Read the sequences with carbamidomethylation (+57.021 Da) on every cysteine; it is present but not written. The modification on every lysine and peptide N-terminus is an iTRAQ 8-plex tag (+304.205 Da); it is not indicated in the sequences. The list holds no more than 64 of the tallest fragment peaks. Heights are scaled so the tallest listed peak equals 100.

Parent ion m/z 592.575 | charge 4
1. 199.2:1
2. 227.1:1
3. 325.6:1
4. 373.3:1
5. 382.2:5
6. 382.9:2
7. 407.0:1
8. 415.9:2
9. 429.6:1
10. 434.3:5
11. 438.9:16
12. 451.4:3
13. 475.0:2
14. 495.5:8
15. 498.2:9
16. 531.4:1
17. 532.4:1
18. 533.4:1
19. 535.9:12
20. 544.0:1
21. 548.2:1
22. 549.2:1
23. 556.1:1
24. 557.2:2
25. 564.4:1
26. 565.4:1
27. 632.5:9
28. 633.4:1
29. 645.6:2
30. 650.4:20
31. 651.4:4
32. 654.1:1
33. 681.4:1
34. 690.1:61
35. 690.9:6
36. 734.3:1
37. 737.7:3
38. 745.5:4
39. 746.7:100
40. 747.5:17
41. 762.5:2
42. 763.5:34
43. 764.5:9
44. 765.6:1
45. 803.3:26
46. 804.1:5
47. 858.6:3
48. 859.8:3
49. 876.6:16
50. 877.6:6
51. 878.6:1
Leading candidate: ETDLLLDDSLVSLFGNRR
Confidence: 99%
Other possibilities: none close
Chemical formula: C96[13C]7H171N28[15N]O34 | Calculated mass: 2366.2748 Da | Bonds covered: 6 of 17 | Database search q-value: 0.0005 | From protein: Peroxiredoxin-5, mitochondrial (Prdx5, Q9R063) | Location: 159-176 | Observed mass: 2366.271 Da | Order taken from the database: T2-D3, D8-R18
Interpreted peaks: 746.7 [y13²⁺]; 690.1 [y12²⁺]; 763.5 [b4]; 803.3 [y14²⁺]; 650.4 [b3]; 876.6 [b5]; 438.9 [b5²⁺]; 535.9 [y14³⁺]; 498.2 [y13³⁺]; 632.5 [y11²⁺]; 764.5 [b4 M+1]; 495.5 [b6²⁺]; 877.6 [b5 M+1]; 434.3 [b1]; 651.4 [b3 M+1]; 858.6 [b5-H2O]; 737.7 [y13-H2O²⁺]

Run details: Biological source: Rattus rattus. The enzyme used for digestion was trypsin. Fragment spectra were generated by CID and measured on LTQ Orbitrap Velos. The fragment scans are low resolution (about ±0.5 m/z).